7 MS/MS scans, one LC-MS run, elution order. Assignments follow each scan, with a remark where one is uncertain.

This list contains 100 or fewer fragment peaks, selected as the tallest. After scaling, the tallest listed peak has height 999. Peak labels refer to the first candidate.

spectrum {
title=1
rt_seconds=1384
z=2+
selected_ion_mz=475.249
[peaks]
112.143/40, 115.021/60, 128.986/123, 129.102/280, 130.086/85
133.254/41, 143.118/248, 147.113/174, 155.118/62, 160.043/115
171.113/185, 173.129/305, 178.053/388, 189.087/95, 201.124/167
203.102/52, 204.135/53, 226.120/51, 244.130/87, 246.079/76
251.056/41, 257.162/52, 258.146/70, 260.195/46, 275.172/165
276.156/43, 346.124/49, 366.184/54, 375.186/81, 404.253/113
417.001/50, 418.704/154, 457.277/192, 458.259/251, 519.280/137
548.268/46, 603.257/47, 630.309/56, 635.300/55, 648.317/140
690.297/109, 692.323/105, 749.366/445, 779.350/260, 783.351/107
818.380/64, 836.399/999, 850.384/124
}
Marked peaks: y1-H2O (129.102); y1-NH3 (130.086); y1 (147.113); a2 (173.129); internal ST (189.087); b2 (201.124); internal DK (244.130); y2-H2O (258.146); y2 (276.156); internal TED (346.124); y6-H2O++ (366.184); y6++ (375.186); y3 (404.253); y7++ (418.704); y4 (519.280); y5-H2O (630.309); y5 (648.317); y6 (749.366); y7-H2O (818.380); y7 (836.399)
First choice: ISTEDKEK
Confidence in the match: probable, 90%
Calculated mass: 948.4764 Da
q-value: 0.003
Likely co-fragmented peptide: VASGSTGDQK (2+, m/z 475.23): b2 (171.113); y2 (275.172); y5 (548.268); y6 (635.300); y7 (692.323); y8 (779.350)

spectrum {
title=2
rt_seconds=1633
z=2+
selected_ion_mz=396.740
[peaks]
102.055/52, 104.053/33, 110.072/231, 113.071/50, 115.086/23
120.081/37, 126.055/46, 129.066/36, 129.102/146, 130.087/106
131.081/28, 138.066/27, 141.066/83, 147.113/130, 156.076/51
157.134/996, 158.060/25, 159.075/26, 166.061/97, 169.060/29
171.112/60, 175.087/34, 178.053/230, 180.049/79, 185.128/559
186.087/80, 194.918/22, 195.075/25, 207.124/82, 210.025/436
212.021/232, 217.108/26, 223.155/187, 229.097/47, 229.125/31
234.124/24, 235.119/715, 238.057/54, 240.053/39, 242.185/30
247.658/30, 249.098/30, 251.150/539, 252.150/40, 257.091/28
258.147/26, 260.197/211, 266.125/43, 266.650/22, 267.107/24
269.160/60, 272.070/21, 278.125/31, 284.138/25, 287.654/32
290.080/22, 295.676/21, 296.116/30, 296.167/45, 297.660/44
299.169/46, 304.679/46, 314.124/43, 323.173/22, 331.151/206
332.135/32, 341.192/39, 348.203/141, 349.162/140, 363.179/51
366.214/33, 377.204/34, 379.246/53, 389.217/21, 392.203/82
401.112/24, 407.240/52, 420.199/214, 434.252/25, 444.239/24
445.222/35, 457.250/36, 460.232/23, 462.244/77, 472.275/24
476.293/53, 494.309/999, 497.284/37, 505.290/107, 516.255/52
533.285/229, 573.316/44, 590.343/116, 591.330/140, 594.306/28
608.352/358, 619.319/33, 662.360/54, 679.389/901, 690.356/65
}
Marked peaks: Imm-H (110.072); y1-H2O (129.102); y1-NH3 (130.087); y1 (147.113); a2 (157.134); b2 (185.128); internal AN (186.087); internal PH-CO (207.124); internal HL-CO (223.155); internal PH (235.119); y2-H2O (242.185); y4++ (247.658); internal HL (251.150); y2 (260.197); y5-NH3++ (296.167); b3 (299.169); y5++ (304.679); internal PHL (348.203); internal NPH (349.162); y3-H2O (379.246); internal ANPH (420.199); internal NPHL (462.244); y4 (494.309); a5 (505.290); b5-NH3 (516.255); b5 (533.285); y5-NH3 (591.330); y5 (608.352); y6-NH3 (662.360); y6 (679.389)
First choice: LANPHLK
Confidence in the match: possible, 60%
Not ruled out: anything else (possible, 40%)

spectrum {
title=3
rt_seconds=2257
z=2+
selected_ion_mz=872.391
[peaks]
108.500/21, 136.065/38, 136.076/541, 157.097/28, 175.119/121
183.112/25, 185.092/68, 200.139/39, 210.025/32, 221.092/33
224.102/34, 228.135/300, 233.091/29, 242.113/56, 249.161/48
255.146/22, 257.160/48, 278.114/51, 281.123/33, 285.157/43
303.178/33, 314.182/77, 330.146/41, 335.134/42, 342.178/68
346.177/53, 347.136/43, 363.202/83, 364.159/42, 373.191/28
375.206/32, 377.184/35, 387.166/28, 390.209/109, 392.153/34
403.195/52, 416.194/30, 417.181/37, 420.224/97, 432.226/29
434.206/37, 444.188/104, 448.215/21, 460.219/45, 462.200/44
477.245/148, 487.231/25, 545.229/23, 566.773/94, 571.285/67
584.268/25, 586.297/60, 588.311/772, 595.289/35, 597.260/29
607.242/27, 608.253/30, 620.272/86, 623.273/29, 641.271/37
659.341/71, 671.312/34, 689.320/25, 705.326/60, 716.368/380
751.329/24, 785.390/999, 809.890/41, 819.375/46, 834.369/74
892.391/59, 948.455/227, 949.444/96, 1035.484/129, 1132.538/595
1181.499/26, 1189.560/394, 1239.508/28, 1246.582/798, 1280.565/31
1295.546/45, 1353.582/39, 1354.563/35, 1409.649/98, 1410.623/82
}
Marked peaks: no ion series assigned
First choice: no reliable match

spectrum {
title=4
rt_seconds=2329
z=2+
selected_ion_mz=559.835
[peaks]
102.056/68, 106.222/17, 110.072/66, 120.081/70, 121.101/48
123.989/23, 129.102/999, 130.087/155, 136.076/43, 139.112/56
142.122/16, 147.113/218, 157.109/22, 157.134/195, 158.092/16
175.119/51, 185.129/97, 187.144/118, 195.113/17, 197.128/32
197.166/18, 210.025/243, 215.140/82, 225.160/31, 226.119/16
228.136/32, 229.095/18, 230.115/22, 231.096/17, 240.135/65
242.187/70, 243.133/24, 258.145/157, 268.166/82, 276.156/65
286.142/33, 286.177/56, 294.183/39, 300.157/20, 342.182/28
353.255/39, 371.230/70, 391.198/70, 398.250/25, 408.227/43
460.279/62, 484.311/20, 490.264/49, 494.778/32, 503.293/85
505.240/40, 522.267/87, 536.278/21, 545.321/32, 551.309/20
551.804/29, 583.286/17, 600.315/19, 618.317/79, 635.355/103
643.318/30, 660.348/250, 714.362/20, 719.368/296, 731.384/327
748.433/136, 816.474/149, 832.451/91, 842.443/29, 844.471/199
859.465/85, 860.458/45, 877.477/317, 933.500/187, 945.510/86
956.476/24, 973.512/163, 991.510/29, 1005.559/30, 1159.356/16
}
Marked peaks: Imm-E (102.056); Imm-F (120.081); y1-H2O (129.102); y1-NH3 (130.087); y1 (147.113); b2-NH3 (225.160); b2 (242.187); y2 (294.183); b3 (371.230); y3-NH3 (391.198); y3 (408.227); b4 (484.311); y8-NH3++ (494.778); y8++ (503.293); y4-NH3 (505.240); y4 (522.267); p-NH3++ (551.309); y5-NH3 (618.317); y5 (635.355); y6 (748.433); y7-H2O (859.465); y7-NH3 (860.458); y7 (877.477); y8 (1005.559)
First choice: LKELLNNFK
Confidence in the match: confident, 99%
Calculated mass: 1117.6495 Da
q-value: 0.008
Likely co-fragmented peptide: RQIFDALEK (2+, m/z 560.31): y2 (276.156); b3 (398.250); y4 (460.279); b4 (545.321); b5 (660.348); b6 (731.384); b7 (844.471); b8 (973.512)

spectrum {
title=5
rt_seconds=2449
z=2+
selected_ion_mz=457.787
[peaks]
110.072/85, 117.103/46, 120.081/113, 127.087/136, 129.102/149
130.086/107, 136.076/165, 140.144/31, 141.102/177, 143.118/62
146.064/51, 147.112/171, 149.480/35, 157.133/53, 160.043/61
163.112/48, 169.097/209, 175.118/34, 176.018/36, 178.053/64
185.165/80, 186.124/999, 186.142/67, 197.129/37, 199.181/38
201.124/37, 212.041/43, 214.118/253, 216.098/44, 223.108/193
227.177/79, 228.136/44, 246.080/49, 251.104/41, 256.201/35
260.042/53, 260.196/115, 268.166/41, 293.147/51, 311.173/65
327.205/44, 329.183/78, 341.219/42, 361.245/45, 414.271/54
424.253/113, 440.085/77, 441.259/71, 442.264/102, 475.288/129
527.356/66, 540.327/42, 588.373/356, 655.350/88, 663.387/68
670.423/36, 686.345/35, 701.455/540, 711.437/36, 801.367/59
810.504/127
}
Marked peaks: y1-H2O (129.102); y1-NH3 (130.086); y1 (147.112); a2 (186.124); internal IL-CO (199.181); b2 (214.118); internal NT (216.098); internal IL (227.177); internal LN (228.136); y2 (260.196); internal LNT-H2O (311.173); b3 (327.205); internal LNT (329.183); internal ILN (341.219); y3 (361.245); internal ILNT (442.264); y4 (475.288); y5 (588.373); y6 (701.455)
First choice: NVILNTIK
Confidence in the match: probable, 95%
Calculated mass: 913.5597 Da
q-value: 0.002

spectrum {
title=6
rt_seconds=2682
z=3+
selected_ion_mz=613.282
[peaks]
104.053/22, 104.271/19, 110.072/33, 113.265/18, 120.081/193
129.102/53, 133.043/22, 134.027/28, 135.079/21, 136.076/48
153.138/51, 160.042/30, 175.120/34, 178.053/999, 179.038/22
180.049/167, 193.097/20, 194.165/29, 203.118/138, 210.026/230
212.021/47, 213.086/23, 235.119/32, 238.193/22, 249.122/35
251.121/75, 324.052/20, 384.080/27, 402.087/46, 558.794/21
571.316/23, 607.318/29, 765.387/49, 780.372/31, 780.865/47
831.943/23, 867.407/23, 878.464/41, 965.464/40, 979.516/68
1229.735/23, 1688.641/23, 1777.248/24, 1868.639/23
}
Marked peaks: Imm-M (104.053); Imm-H (110.072); Imm-F (120.081); Imm-C(cam) (133.043); y1 (175.120); a2 (251.121); y10++ (558.794); y11++ (607.318); y7 (765.387); y14++ (780.372); y8 (878.464); y9 (979.516)
First choice: FMADC(cam)PHTIGVEFGTR
Confidence in the match: probable, 90%
Calculated mass: 1836.8287 Da
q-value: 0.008
Protein: Ras-related protein Rab-14 (RAB14, P61106)
Protein positions: 36-51

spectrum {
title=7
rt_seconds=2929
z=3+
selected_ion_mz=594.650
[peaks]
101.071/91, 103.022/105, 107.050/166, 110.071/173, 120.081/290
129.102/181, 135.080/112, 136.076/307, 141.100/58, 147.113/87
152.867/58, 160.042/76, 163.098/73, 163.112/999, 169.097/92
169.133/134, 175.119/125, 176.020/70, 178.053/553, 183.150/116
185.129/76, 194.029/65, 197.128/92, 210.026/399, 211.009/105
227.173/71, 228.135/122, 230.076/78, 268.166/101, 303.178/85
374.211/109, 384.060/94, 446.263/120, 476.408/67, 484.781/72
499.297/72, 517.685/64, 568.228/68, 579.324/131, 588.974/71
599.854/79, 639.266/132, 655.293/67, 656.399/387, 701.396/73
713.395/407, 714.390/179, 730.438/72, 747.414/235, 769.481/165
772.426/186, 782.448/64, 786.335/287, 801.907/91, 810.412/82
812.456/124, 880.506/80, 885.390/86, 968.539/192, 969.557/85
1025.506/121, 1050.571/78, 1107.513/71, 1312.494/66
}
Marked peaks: Imm-Q (101.071); Imm-H (110.071); Imm-F (120.081); y1-H2O (129.102); y1 (147.113); internal PIG (268.166); y4 (446.263); b5 (568.228); p-NH3+++ (588.974); b6 (639.266); y6 (656.399); y7 (769.481); b7 (786.335); y8-NH3 (880.506)
First choice: MNHNAAFVQLPIGLEK
Confidence in the match: confident, 99%
Calculated mass: 1780.9294 Da
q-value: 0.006

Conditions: The digesting enzyme was trypsin. Acquisition: HCD on Q Exactive.